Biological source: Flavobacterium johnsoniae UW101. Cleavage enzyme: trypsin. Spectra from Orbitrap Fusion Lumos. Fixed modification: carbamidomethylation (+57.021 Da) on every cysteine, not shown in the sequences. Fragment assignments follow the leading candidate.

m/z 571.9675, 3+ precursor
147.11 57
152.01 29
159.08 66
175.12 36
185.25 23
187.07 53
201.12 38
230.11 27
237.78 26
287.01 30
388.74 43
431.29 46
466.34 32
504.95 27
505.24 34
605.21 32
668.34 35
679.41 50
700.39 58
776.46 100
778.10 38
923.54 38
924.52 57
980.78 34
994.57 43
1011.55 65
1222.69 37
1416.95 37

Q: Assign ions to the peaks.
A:
y1 +K	147.11
y4 +VGK	431.29
y6 +FT	679.41
y7 +P	776.46
y7++	388.74
y8 +F	923.54
y9 +A	994.57
y13++	700.39
b2 +DA	187.07
a2	159.08
TV internal	201.12

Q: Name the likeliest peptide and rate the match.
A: DAQGGYKAFPFTVGKK (confident, 99%)